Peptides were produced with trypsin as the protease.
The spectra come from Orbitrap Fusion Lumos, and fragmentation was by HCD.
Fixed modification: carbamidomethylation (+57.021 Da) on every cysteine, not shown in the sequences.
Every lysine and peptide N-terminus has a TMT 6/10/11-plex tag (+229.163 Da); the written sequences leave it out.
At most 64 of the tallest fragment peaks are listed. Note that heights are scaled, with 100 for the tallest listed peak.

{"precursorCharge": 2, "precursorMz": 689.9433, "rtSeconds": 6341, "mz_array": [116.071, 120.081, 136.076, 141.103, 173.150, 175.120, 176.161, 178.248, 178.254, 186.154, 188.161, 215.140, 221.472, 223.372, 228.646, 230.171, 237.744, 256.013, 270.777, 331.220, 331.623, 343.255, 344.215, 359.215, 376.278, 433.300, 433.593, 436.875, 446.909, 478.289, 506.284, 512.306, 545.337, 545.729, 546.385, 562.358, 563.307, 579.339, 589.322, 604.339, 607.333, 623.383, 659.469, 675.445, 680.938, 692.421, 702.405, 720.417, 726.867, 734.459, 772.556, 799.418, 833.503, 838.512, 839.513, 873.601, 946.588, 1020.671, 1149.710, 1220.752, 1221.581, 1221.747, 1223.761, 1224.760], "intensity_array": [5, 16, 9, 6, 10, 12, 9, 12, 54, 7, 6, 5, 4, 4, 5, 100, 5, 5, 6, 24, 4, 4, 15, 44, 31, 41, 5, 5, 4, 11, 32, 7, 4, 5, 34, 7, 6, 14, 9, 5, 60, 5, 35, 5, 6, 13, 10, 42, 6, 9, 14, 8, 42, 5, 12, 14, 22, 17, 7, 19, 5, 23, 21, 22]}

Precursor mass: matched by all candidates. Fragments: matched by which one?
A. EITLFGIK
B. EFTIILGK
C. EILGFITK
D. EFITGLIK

Chosen: B (EFTIILGK).

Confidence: 0.99
Ion assignments: 120.081 [imm. F] | 215.140 [internal-TI] | 230.171 [whole tag] | 331.220 [a1] | 359.215 [b1] | 376.278 [y1] | 433.300 [y2] | 478.289 [a2] | 506.284 [b2] | 546.385 [y3] | 579.339 [a3] | 589.322 [b3-H2O] | 607.333 [b3] | 659.469 [y4] | 680.938 [precursor-H2O^2] | 692.421 [a4] | 702.405 [b4-H2O] | 720.417 [b4] | 772.556 [y5] | 833.503 [b5] | 873.601 [y6] | 946.588 [b6] | 1020.671 [y7]